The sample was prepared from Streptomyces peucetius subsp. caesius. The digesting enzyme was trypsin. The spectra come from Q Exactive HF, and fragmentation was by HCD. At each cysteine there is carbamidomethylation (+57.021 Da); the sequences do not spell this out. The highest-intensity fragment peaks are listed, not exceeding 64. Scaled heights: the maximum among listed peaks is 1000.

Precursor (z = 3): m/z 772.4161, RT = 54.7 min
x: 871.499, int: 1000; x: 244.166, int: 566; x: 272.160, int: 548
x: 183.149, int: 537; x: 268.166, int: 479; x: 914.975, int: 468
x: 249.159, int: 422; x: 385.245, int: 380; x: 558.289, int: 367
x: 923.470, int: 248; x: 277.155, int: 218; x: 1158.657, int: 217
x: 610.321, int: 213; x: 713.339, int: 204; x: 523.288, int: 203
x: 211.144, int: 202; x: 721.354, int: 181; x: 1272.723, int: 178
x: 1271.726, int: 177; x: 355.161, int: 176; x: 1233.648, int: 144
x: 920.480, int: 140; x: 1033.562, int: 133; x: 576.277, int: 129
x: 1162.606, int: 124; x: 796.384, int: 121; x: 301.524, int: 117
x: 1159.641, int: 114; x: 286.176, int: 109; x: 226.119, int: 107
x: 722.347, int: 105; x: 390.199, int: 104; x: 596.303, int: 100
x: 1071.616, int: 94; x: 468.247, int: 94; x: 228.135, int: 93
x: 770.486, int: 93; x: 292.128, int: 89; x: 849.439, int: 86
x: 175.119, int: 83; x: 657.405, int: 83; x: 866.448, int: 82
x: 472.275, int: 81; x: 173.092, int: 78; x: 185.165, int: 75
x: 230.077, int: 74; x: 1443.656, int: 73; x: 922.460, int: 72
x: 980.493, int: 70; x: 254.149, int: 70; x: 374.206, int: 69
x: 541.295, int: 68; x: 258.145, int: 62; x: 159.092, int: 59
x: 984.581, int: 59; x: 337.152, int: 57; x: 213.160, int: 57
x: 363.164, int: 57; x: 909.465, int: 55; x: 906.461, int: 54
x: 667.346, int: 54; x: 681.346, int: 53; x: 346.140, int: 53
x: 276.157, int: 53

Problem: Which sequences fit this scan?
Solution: LYPLPGAELQAEIAKYPNAEK - secure, 99%

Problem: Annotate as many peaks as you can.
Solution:
268.166,int(LPG)
914.975,y17²⁺
249.159,a2
558.289,y5
277.155,b2
721.354,y6
355.161,int(PGAE)
1233.648,y11
920.480,y8
1033.562,y9
1162.606,y10
226.119,int(PGA)
596.303,int(PGAELQ)
468.247,int(PGAEL)
849.439,y7
866.448,y16²⁺
374.206,b3
258.145,y2-H2O
906.461,y17-NH3²⁺
681.346,y12²⁺
276.157,y2

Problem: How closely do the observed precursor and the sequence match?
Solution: Calc. m/z 772.4142, error +2.4 ppm.